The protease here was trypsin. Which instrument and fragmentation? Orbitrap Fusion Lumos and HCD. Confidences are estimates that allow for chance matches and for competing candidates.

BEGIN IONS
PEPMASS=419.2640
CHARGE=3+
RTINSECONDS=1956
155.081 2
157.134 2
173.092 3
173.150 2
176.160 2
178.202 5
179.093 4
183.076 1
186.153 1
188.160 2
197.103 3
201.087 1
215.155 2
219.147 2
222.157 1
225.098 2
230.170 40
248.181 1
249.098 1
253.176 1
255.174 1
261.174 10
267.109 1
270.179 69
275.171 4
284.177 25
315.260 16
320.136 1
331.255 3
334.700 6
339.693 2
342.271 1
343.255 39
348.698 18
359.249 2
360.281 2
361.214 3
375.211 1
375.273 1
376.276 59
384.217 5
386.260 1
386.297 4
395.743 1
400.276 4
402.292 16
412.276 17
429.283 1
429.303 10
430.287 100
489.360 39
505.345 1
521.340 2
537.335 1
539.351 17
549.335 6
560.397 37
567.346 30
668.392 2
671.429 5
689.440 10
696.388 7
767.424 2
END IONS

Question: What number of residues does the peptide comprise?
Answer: The peptide is 7 residues long.

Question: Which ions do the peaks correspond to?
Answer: 376.28 y1, 489.36 y2, 560.40 y3, 689.44 y4, 343.26 b1, 430.29 b2, 567.35 b3, 284.18 b3++, 696.39 b4, 348.70 b4++, 767.42 b5, 384.22 b5++, 359.25 y1-NH3, 671.43 y4-H2O, 412.28 b2-H2O, 549.34 b3-H2O, 275.17 b3-H2O++, 339.69 b4-H2O++, 375.21 b5-H2O++, 315.26 a1, 402.29 a2, 539.35 a3, 668.39 a4, 173.09 internal EA-CO, 183.08 internal EA-H2O, 197.10 internal SH-CO, 201.09 internal EA, 225.10 internal SH, 249.10 internal HE-H2O, 267.11 internal HE, 230.17 intact tag

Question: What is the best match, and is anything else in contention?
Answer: (tmt)-LSHEALK(tmt)
Confidence: 0.99

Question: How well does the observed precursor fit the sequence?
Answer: The m/z should be 419.2640 in theory, so the error is 0.0 ppm.

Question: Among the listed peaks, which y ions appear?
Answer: y1, y2, y3 and y4.